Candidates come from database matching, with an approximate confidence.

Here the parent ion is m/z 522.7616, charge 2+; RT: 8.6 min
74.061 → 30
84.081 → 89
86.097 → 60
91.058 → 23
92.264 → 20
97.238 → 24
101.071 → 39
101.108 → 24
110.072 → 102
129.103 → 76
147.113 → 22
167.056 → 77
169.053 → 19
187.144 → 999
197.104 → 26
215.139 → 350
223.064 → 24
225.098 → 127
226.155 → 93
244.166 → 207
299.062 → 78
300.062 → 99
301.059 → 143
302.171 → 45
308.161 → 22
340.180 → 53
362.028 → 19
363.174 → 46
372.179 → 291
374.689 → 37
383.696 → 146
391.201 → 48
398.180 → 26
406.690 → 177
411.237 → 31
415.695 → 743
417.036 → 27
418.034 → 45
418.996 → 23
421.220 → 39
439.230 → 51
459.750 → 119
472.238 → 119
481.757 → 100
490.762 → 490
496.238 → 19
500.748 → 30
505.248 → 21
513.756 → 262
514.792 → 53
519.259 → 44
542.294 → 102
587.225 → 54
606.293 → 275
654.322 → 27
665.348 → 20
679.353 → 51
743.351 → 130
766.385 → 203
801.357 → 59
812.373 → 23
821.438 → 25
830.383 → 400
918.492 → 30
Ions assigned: 147.113 -> y1, 244.166 -> y2, 391.201 -> y3, 519.259 -> y4, 606.293 -> y5, 743.351 -> y6, 372.179 -> y6^2+, 830.383 -> y7, 415.695 -> y7^2+, 472.238 -> y8^2+, 215.139 -> b2, 302.171 -> b3, 439.230 -> b4, 654.322 -> b6, 801.357 -> b7, 129.103 -> y1-18, 226.155 -> y2-18, 542.294 -> y5-64, 679.353 -> y6-64, 340.180 -> y6-64^2+, 363.174 -> y6-18^2+, 766.385 -> y7-64, 812.373 -> y7-18, 383.696 -> y7-64^2+, 406.690 -> y7-18^2+, 421.220 -> b4-18, 74.061 -> a1, 187.144 -> a2, 411.237 -> a4, 490.762 -> precursor-64^2+, 513.756 -> precursor-18^2+, 197.104 -> int SH-28, 225.098 -> int SH, 84.081 -> Imm-K-17, 86.097 -> Imm-L/I, 101.071 -> Imm-Q, 101.108 -> Imm-K, 110.072 -> Imm-H
Call: TLSHSQM(ox)PK (0.99)
PTMs: oxidation on M7 | Elemental formula: C43H73N13O15S | Share of listed intensity explained: 84% | Backbone bonds with an ion: 8 of 8 | Precursor neutral mass: 1043.509 Da | Residues whose order the peaks leave open: none

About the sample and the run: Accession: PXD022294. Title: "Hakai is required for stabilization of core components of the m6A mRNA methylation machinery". The sample analysed here came from Drosophila melanogaster. Protease used: trypsin. Instrument: Q Exactive Plus; fragmentation: HCD.